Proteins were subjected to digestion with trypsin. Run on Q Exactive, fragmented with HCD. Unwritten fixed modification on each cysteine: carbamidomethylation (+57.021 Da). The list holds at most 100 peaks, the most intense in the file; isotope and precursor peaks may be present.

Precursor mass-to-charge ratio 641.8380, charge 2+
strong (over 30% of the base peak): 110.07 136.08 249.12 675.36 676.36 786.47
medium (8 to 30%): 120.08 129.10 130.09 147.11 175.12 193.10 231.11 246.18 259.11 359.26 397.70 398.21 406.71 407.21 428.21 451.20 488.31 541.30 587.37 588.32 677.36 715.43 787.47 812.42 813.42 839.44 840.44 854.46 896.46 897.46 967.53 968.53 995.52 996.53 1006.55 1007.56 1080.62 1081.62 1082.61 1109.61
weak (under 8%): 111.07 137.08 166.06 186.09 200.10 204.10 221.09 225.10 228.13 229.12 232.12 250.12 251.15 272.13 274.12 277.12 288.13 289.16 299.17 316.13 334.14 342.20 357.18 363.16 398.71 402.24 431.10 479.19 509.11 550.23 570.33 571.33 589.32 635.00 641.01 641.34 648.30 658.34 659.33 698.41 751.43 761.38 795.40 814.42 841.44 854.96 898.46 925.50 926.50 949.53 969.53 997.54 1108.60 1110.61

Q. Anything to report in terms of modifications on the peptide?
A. No modifications to list.

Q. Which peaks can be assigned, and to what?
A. {"136.08": "imm(Y)", "249.12": "a2", "786.47": "y7", "120.08": "imm(F)", "259.11": "b2-H2O", "147.11": "y1", "1006.55": "y9", "488.31": "y4", "587.37": "y5", "787.47": "y7 iso1", "246.18": "y2", "129.10": "y1-H2O", "715.43": "y6", "130.09": "y1-NH3", "359.26": "y3", "428.21": "internal AQVE", "1007.56": "y9 iso1", "479.19": "b4-H2O", "698.41": "y6-NH3", "342.20": "internal VEI", "137.08": "imm(Y) iso1", "277.12": "b2", "357.18": "internal QVE", "250.12": "a2 iso1", "550.23": "b5-H2O", "316.13": "b3-H2O", "299.17": "internal AQV", "334.14": "b3", "949.53": "y8"}

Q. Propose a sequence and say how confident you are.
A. EFGYAQVEIVK
P(correct): 0.99
Competing matches: none

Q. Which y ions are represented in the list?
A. y1, y2, y3, y4, y5, y6, y7, y8 and y9.

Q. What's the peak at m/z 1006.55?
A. For m/z 1006.55, the assignment is y9: the last 9 residues (GYAQVEIVK), charge 1+.

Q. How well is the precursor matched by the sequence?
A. That is an error of +0.7 ppm, since the calculated m/z is 641.8375.

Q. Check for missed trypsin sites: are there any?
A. Zero missed sites.